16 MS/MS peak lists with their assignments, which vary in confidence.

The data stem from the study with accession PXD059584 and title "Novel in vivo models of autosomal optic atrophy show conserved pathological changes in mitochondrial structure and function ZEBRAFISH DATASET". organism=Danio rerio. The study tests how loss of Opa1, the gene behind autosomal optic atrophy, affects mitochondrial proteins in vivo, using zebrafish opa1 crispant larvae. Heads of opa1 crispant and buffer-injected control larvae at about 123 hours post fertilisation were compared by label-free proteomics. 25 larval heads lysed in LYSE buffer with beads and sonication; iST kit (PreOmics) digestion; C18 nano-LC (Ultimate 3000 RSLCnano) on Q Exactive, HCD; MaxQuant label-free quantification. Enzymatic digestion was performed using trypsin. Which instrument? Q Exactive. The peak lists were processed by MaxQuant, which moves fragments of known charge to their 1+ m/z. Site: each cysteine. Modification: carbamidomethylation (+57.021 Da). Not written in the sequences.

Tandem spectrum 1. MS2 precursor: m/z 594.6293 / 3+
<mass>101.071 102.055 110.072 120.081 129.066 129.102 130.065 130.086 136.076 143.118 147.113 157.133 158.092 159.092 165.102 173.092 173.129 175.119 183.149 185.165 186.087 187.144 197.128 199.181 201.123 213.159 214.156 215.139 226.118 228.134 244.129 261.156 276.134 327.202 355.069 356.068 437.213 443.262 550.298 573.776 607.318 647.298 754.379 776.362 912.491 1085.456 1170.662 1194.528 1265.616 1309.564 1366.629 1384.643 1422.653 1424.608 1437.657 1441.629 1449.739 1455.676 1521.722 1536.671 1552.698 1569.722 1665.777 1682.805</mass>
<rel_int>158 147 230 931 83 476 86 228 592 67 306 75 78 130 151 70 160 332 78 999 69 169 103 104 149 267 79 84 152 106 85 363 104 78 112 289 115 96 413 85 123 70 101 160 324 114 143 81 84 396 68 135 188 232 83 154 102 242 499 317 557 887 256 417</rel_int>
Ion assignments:
147.113,y1
261.156,y2
1085.456,y9
1384.643,y12
1455.676,y13
1569.722,y14
1682.805,y15
213.159,b2
327.202,b3
1521.722,b14
129.102,y1-18
130.086,y1-17
244.129,y2-17
1366.629,y12-18
1437.657,y13-18
1552.698,y14-17
776.362,y14-18^2
1665.777,y15-17
185.165,a2
158.092,int NA-28
186.087,int NA
228.134,int LN
276.134,int QF
101.071,immonium Q
120.081,immonium F
Rank 1: VLNASVIPEGQFIDNK, carrying a calcium ion in place of two protons (+37.947 Da) at an undetermined site
Match confidence: tentative
Not ruled out: none in contention

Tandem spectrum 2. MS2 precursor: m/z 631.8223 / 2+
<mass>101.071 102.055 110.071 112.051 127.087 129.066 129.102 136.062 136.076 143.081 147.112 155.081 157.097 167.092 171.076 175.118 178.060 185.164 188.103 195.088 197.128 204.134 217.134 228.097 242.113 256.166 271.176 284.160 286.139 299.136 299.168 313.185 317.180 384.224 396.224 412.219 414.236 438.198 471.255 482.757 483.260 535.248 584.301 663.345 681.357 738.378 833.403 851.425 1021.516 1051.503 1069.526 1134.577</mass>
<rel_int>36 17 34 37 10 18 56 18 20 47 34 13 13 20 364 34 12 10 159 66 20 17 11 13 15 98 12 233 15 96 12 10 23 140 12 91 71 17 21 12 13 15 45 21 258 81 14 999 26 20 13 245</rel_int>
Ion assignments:
147.112,y1
204.134,y2
317.180,y3
414.236,y4
471.255,y5
584.301,y6
681.357,y7
738.378,y8
851.425,y9
482.757,y10^2
1134.577,y12
129.066,b2
242.113,b3
299.136,b4
412.219,b5
129.102,y1-18
299.168,y3-18
396.224,y4-18
101.071,a2
384.224,a5
127.087,int GP-28
143.081,int P(ox)G-28
155.081,int GP
171.076,int P(ox)G
284.160,int P(ox)GL
438.198,int P(ox)GPP(ox)G
535.248,int P(ox)GPP(ox)GP
483.260,y10^2+i
Rank 1: GAP(ox)GLP(ox)GPP(ox)GPP(ox)GK
Match confidence: fair
Not ruled out: none in contention

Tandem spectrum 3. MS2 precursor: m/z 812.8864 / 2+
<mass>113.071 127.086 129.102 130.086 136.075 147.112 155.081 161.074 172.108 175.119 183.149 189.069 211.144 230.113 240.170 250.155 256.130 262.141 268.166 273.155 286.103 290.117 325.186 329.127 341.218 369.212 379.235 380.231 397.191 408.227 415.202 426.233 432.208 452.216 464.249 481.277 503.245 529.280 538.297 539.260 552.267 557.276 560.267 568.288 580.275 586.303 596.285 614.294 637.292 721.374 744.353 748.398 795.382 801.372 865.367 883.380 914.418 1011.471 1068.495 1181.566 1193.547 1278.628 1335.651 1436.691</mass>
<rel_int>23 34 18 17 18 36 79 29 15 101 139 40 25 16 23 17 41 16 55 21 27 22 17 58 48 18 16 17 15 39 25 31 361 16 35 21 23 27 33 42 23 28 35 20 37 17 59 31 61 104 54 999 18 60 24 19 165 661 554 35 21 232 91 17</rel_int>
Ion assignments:
147.112,y1
262.141,y2
432.208,y4
503.245,y5
560.267,y6
744.353,y8
801.372,y9
914.418,y10
1011.471,y11
1068.495,y12
1181.566,y13
1278.628,y14
1335.651,y15
1436.691,y16
189.069,b2
290.117,b3
557.276,b6
614.294,b7
1193.547,b14
129.102,y1-18
130.086,y1-17
329.127,b4-18
539.260,b6-18
596.285,b7-18
161.074,a2
529.280,a6
586.303,a7
127.086,int GP-28
155.081,int GP
183.149,int PI-28
211.144,int PI
256.130,int TGP
268.166,int GPI
286.103,int P(ox)GD
325.186,int GPIG
369.212,int TGPI
452.216,int PP(ox)GPS
Rank 1: GMTGPIGPP(ox)GPSGAP(ox)GDK
Match confidence: fair
Not ruled out: none in contention

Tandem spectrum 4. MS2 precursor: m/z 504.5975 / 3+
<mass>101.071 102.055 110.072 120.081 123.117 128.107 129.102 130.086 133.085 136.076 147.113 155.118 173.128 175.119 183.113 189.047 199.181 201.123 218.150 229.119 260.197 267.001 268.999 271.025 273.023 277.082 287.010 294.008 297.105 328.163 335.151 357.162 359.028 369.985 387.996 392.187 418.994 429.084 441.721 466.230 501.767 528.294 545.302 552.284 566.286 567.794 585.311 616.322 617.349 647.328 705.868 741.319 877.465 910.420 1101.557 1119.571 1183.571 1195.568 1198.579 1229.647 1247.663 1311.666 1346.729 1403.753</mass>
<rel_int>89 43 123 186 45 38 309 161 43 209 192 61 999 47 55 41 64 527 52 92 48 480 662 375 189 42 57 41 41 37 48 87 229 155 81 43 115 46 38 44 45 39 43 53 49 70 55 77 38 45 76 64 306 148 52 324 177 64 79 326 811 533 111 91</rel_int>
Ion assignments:
147.113,y1
218.150,y2
545.302,y5
1198.579,y10
1311.666,y11
705.868,y12^2
201.123,b2
741.319,b6
1195.568,b10
129.102,y1-18
130.086,y1-17
1247.663,y11-64
647.328,y11-18^2
1346.729,y12-64
183.113,b2-18
173.128,a2
328.163,int NNV
Rank 1: TVLIM(ox)ELINNVAK with a calcium ion in place of two protons (+37.947 Da); the site is not settled
Match confidence: good
Not ruled out: none in contention
Source protein: ATP synthase subunit beta (atp5f1b, A8WGC6); Species: Danio rerio

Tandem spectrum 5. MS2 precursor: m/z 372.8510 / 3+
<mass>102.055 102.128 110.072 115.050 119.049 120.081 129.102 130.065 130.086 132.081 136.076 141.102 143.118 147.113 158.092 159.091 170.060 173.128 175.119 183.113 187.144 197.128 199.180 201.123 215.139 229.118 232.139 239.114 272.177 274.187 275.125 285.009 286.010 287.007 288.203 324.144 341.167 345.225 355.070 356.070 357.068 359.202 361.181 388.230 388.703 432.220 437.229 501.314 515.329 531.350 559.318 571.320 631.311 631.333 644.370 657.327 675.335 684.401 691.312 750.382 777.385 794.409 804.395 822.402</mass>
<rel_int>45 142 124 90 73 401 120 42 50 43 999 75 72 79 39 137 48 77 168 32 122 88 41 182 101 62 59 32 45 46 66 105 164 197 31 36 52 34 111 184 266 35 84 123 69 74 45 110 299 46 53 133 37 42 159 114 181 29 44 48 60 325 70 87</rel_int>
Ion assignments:
147.113,y1
432.220,y4
388.703,y8^2
437.229,y9^2
129.102,y1-18
130.086,y1-17
102.055,immonium E
Rank 1: NEPGSSIMPGK
Match confidence: tentative
Not ruled out: none in contention

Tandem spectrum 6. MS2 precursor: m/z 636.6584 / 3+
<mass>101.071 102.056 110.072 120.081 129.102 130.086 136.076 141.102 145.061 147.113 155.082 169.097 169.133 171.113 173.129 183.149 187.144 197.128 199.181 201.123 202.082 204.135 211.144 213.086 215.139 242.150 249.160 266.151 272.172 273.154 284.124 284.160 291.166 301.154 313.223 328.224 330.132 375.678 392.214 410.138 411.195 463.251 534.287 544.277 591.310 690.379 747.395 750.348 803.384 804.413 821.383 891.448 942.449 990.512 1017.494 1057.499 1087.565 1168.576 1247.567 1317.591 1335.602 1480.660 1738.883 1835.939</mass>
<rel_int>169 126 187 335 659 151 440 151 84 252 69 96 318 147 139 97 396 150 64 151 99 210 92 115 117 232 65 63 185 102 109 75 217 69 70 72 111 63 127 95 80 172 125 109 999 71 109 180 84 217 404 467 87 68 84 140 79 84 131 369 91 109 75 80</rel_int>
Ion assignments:
147.113,y1
204.135,y2
544.277,y6
1168.576,y12
1738.883,y17
1835.939,y18
169.097,b2
284.124,b3
129.102,y1-18
130.086,y1-17
141.102,a2
102.056,immonium E
Rank 1: APDVDIKGPEIDIGGPEGK picked at isotope +1
Match confidence: fair
Not ruled out: none in contention

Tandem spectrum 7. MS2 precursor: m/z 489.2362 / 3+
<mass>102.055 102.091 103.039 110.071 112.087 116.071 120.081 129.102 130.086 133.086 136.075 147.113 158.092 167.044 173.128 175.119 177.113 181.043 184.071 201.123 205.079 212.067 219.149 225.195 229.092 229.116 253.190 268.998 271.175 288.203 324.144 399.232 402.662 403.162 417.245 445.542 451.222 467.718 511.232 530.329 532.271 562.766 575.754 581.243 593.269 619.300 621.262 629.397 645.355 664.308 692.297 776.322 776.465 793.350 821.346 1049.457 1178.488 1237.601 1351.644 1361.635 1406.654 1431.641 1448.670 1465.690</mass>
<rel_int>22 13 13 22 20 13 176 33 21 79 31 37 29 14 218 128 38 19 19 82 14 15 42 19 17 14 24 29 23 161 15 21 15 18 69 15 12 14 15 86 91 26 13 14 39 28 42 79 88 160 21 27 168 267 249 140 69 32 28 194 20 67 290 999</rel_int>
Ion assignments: no assignments
Rank 1: no reliable match

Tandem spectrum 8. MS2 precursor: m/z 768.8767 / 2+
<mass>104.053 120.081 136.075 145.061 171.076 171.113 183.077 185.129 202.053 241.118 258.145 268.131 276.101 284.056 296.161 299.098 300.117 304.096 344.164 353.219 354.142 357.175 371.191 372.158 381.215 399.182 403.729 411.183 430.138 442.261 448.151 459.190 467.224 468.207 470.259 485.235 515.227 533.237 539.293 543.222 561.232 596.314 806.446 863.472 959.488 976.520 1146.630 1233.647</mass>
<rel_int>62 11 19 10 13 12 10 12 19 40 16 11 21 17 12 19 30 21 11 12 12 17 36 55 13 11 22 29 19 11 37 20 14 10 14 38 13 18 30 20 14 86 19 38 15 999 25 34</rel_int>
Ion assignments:
539.293,y5
596.314,y6
806.446,y8
403.729,y8^2
863.472,y9
976.520,y10
1146.630,y12
1233.647,y13
304.096,b3
448.151,b5
561.232,b6
959.488,y10-17
430.138,b5-18
543.222,b6-18
145.061,a2
276.101,a3
533.237,a6
171.076,int P(ox)G
171.113,int GL
258.145,int SGL
268.131,int P(ox)GP
371.191,int SGLP(ox)
381.215,int LP(ox)GP
104.053,immonium M
Rank 1: DGMSGLP(ox)GPIGPP(ox)GPR
Match confidence: fair
Not ruled out: none in contention

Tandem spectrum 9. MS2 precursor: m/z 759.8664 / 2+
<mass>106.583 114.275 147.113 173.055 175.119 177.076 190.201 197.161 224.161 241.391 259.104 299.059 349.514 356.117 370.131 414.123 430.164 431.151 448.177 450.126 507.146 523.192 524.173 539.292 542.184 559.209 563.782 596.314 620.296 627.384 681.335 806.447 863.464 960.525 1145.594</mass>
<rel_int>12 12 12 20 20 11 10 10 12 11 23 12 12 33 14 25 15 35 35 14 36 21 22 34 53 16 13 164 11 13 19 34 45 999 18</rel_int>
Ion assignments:
175.119,y1
539.292,y5
596.314,y6
806.447,y8
863.464,y9
960.525,y10
1145.594,y12
173.055,b2
431.151,b5
559.209,b6
356.117,b4-18
414.123,b5-17
542.184,b6-17
259.104,int GSN
Rank 1: DGSNGQPGPIGPP(ox)GPR
Match confidence: fair
Not ruled out: none in contention

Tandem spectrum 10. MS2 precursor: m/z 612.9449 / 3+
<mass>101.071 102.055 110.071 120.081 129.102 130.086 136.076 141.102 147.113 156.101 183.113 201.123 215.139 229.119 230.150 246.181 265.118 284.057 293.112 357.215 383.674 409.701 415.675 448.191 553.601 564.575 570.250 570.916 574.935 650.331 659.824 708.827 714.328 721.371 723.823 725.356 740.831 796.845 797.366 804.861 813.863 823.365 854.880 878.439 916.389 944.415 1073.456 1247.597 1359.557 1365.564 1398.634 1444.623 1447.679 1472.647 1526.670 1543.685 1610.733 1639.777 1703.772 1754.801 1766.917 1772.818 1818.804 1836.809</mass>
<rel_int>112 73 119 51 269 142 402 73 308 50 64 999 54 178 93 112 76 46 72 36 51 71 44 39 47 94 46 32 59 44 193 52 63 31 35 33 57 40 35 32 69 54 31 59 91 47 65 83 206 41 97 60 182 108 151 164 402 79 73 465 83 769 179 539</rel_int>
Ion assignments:
147.113,y1
415.675,y7^2
740.831,y12^2
804.861,y13^2
229.119,b2
650.331,b5
878.439,b7
1359.557,b11
1472.647,b12
1543.685,b13
129.102,y1-18
130.086,y1-17
230.150,y2-64
383.674,y7-64^2
708.827,y12-64^2
1703.772,y14-18
1526.670,b13-17
201.123,a2
101.071,immonium Q
102.055,immonium E
110.071,immonium H
Rank 1: DLQHRLDEAENLAM(ox)K and a calcium ion in place of two protons (+37.947 Da), position not fixed by the fragments
Match confidence: good
Not ruled out: none in contention

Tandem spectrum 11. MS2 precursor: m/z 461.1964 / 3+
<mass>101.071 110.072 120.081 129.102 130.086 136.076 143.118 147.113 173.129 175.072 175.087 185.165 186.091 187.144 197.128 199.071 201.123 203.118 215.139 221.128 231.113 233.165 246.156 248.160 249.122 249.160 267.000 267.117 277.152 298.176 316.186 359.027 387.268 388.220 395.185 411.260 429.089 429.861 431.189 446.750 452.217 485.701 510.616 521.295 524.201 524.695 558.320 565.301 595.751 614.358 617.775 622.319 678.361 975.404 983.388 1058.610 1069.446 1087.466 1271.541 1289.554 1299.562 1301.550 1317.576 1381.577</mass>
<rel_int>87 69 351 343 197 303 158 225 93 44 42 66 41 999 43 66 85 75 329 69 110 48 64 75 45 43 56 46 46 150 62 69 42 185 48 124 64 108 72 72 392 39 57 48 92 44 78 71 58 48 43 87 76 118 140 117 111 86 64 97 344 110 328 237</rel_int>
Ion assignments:
147.113,y1
1087.466,y10
617.775,y11^2
129.102,y1-18
130.086,y1-17
485.701,y9-18^2
1069.446,y10-18
231.113,b2-64
983.388,b9-64
267.117,a2
1381.577,p
120.081,immonium F
Rank 1: M(ox)FVGGLSWDTSK, carrying a calcium ion in place of two protons (+37.947 Da) at an undetermined site
Match confidence: speculative
Not ruled out: MFVGGLSW(ox)DTSK + a calcium ion in place of two protons (+37.947 Da) (site open) (speculative)

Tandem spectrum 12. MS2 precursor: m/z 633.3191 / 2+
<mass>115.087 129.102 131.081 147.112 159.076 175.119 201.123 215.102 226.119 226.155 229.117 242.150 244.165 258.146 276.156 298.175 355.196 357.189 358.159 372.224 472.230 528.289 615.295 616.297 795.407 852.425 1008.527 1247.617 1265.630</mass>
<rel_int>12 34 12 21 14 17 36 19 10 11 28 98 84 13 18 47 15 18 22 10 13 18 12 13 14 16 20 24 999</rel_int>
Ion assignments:
175.119,y1
528.289,y5
795.407,y8
852.425,y9
1008.527,y10
1265.630,p
Rank 1: AGERGPP(ox)GPQGAR
Match confidence: speculative
Not ruled out: none in contention

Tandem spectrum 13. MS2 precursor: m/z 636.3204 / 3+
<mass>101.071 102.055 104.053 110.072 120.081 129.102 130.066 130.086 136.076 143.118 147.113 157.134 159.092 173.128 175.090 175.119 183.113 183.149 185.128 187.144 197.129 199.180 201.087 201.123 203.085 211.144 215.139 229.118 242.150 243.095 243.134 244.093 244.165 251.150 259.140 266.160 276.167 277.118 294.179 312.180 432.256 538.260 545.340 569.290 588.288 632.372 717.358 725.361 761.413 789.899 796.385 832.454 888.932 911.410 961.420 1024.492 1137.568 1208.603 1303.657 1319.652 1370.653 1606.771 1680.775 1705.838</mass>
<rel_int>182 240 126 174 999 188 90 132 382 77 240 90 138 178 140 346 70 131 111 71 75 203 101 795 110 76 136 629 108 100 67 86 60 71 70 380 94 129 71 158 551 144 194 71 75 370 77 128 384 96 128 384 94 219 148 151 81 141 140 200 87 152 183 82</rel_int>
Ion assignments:
175.119,y1
276.167,y2
432.256,y4
545.340,y5
632.372,y6
761.413,y7
832.454,y8
244.093,b2
961.420,b8
259.140,y2-17
102.055,a1
101.071,immonium Q
120.081,immonium F
Rank 1: ENLEQAFEIAESLGVTR picked at isotope +1
Match confidence: fair
Not ruled out: ENLEQ(deam)AFEIAESLGVTR (speculative)
Source protein: Microtubule-actin cross-linking factor 1 isoform X1 (macf1a, A0AB32T8N6); Species: Danio rerio

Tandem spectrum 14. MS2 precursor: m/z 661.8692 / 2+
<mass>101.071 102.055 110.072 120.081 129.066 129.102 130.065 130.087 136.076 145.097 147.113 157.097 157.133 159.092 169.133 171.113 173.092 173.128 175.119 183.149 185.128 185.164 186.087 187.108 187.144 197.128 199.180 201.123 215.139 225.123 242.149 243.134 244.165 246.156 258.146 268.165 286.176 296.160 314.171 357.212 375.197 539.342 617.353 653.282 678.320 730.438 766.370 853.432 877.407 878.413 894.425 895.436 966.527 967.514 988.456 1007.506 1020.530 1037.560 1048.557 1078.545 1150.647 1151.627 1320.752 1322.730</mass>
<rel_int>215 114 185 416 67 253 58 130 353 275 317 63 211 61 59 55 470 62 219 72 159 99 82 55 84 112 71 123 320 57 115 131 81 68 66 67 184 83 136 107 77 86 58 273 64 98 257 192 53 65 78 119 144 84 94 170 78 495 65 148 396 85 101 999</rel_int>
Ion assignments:
147.113,y1
853.432,y7
966.527,y8
1037.560,y9
1150.647,y10
173.092,b2
286.176,b3
357.212,b4
1048.557,b10
129.102,y1-18
130.087,y1-17
258.146,y2-17
1020.530,y9-17
268.165,b3-18
145.097,a2
1322.730,p
101.071,immonium Q
Rank 1: TAIAIDTIINQK with a sodium ion in place of a proton (+21.982 Da); the site is not settled
Match confidence: good
Not ruled out: none in contention
Source protein: ATP synthase subunit alpha (atp5fa1, Q08BA1); Species: Danio rerio

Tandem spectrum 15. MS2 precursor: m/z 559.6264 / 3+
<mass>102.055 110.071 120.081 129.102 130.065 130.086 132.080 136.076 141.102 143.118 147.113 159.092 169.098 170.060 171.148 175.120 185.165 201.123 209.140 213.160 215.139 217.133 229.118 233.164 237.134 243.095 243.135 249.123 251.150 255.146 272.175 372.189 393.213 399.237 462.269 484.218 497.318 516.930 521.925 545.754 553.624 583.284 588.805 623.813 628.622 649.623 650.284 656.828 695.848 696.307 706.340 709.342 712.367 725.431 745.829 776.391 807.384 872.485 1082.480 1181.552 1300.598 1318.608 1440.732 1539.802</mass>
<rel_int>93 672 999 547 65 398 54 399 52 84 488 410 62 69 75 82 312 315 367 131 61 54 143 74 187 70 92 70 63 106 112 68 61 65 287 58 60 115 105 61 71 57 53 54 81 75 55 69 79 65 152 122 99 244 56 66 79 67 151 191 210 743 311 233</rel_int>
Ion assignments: no assignments
Rank 1: unassigned

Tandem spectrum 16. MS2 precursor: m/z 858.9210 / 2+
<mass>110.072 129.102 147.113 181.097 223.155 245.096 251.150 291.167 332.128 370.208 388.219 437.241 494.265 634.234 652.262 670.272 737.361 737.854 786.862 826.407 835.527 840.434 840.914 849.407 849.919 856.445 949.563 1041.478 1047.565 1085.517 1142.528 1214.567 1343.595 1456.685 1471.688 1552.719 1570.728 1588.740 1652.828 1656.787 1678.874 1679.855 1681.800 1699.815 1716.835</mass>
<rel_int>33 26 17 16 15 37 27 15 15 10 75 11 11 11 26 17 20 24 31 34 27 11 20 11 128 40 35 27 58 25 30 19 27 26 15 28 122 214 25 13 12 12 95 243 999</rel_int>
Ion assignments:
147.113,y1
670.272,y5
251.150,b2
1047.565,b9
1214.567,b10
1343.595,b11
1456.685,b12
1570.728,b13
129.102,y1-18
652.262,y5-18
1552.719,b13-18
223.155,a2
849.919,p-18^2
1716.835,p
110.072,immonium H
Rank 1: HLQLAVRNDEELNK + a calcium ion in place of two protons (+37.947 Da) (site open)
Match confidence: tentative
Not ruled out: none in contention